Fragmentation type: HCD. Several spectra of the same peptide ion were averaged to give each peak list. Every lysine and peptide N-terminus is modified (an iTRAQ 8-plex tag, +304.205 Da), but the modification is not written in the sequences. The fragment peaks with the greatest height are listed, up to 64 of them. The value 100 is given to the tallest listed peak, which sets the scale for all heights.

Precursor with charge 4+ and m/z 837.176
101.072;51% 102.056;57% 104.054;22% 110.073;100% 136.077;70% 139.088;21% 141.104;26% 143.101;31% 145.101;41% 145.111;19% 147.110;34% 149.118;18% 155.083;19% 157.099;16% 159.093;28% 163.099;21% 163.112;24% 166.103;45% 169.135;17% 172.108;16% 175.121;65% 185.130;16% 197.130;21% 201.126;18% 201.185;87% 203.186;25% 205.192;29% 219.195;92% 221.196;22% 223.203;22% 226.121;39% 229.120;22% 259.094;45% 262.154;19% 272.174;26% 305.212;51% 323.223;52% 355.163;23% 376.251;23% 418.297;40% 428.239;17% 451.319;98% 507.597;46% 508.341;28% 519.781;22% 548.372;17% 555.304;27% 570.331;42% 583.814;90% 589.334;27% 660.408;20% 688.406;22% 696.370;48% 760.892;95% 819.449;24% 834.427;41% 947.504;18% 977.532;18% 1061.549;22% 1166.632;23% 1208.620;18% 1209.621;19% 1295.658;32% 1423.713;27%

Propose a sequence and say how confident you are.
QHPELEAGPQEFLAAGASFNQMVTALER
Reliability: 0.99
Other contenders: none

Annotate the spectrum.
110.073 imm(H), 760.892 b11^2+, 583.814 b8^2+, 175.121 y1, 102.056 imm(E), 305.212 intact tag, 101.072 imm(Q), 696.370 b10^2+, 570.331 b2, 834.427 b12^2+, 226.121 int AGP, 1295.658 y11, 1423.713 y13, 589.334 y5, 555.304 b7^2+, 819.449 y7, 1166.632 b8, 355.163 int PQE, 1061.549 y9, 519.781 b6^2+, 688.406 y6, 104.054 imm(M), 1209.621 y10 13C, 1208.620 y10, 947.504 y8

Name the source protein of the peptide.
Sensor histidine kinase CpxA (cpxA, P0AE82), residues 207 to 234.